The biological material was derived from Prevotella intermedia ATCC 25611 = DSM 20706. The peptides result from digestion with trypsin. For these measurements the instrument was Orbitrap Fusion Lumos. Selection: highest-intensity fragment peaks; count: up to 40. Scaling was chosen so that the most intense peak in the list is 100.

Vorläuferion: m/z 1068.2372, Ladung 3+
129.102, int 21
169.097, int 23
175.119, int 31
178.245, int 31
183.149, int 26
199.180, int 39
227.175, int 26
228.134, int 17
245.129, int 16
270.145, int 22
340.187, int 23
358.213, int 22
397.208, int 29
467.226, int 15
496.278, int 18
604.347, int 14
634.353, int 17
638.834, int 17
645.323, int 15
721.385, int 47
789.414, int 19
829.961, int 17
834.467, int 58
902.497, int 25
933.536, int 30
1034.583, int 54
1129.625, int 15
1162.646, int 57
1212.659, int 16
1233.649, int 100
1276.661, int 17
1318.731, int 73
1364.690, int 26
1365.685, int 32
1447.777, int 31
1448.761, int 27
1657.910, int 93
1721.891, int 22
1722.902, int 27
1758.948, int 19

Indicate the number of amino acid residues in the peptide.
Residues: 30.

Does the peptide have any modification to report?
Yes. On the peptide: oxidation on M11.

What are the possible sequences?
ILDFGKDLLNM(ox)PATPLEGVQTVLSTLSSAR (confidence 99%)

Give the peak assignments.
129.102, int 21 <unassigned>
169.097, int 23 <int PA>
175.119, int 31 <y_1>
178.245, int 31 <unassigned>
183.149, int 26 <unassigned>
199.180, int 39 <a_2>
227.175, int 26 <b_2>
228.134, int 17 <int LN>
245.129, int 16 <unassigned>
270.145, int 22 <int PAT>
340.187, int 23 <int PLE>
358.213, int 22 <unassigned>
397.208, int 29 <int PLEG>
467.226, int 15 <unassigned>
496.278, int 18 <int PLEGV>
604.347, int 14 <unassigned>
634.353, int 17 <y_6>
638.834, int 17 <b_11++>
645.323, int 15 <unassigned>
721.385, int 47 <y_7>
789.414, int 19 <b_7>
829.961, int 17 <unassigned>
834.467, int 58 <y_8>
902.497, int 25 <b_8>
933.536, int 30 <y_9>
1034.583, int 54 <y_10>
1129.625, int 15 <b_10>
1162.646, int 57 <y_11>
1212.659, int 16 <b_11-CH4SO>
1233.649, int 100 <unassigned>
1276.661, int 17 <b_11>
1318.731, int 73 <y_13>
1364.690, int 26 <unassigned>
1365.685, int 32 <unassigned>
1447.777, int 31 <y_14>
1448.761, int 27 <unassigned>
1657.910, int 93 <y_16>
1721.891, int 22 <unassigned>
1722.902, int 27 <unassigned>
1758.948, int 19 <y_17>

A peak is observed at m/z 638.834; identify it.
Ion b_11++ is the peak at m/z 638.834: the first 11 residues (ILDFGKDLLNM), charge 2+.

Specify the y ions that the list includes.
y1, y6, y7, y8, y9, y10, y11, y13, y14, y16 and y17.

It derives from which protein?
Oxidase (CTM58_01570, A0A2D3LD87), residues 91 to 120 (other genes whose proteins hold it: 4).